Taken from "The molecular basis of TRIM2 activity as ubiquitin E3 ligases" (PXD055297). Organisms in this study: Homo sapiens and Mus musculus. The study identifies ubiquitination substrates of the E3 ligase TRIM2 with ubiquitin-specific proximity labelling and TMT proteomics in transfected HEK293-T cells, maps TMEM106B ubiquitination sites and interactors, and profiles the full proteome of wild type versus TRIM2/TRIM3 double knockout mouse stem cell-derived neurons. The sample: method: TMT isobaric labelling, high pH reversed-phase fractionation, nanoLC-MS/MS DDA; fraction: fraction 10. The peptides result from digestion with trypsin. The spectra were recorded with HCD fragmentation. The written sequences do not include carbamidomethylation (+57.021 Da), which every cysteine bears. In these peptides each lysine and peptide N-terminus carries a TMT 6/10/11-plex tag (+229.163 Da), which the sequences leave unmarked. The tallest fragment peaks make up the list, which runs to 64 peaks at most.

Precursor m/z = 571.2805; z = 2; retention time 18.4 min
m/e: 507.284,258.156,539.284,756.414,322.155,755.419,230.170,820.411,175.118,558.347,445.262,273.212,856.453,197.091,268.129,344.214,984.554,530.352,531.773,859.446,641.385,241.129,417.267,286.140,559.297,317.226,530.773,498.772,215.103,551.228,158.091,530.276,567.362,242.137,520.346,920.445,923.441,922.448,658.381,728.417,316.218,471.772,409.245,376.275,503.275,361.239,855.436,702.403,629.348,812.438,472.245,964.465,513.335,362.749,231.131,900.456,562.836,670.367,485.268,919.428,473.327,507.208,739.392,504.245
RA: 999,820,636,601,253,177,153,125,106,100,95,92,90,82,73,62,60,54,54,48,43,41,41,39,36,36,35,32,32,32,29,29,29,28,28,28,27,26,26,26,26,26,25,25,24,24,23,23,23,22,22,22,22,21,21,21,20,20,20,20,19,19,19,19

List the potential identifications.
NTLM[+15.9949]DM[+15.9949]R
Chance of being right: 98%

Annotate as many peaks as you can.
175.12 y1+, 322.16 y2+, 344.21 b1+, 445.26 b2+, 558.35 b3+, 820.41 b5+, 158.09 y1-NH3+, 258.16 y2-CH4SO+, 641.39 b4-CH4SO+, 756.41 b5-CH4SO+, 316.22 a1+, 417.27 a2+, 530.35 a3+, 539.28 precursor-CH4SO++, 230.17 intact tag